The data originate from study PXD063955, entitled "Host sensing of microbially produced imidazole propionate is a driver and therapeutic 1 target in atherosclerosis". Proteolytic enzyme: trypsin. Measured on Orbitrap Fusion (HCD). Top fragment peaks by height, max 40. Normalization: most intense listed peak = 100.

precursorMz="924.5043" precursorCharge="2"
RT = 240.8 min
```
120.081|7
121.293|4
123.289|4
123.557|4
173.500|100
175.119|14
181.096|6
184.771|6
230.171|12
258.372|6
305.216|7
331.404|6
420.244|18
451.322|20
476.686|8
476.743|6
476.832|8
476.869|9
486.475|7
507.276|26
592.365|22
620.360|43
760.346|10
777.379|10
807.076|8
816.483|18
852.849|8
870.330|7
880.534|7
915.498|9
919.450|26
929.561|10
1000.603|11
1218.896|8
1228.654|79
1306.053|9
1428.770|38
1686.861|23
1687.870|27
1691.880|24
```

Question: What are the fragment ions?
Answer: 175.119 [y1+] | 305.216 [whole tag] | 420.244 [b1+] | 507.276 [b2+] | 592.365 [a3+] | 620.360 [b3+] | 760.346 [y6-NH3+] | 777.379 [y6+] | 816.483 [b5+] | 915.498 [prec-H2O++] | 919.450 [y8+] | 929.561 [b6+] | 1000.603 [b7+] | 1228.654 [y11+] | 1428.770 [y13+]

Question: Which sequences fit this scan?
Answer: {"(tmtpro)-DSLPVIAAPSMWTR": "99%"}

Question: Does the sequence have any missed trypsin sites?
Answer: None present.

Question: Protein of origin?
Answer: Golgi resident protein GCP60 (Acbd3, Q8BMP6), residues 361 to 374.

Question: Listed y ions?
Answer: y1, y6, y8, y11 and y13.

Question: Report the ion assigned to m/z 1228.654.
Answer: That peak, m/z 1228.654, is y11+: the last 11 residues (PVIAAPSMWTR), charge 1+.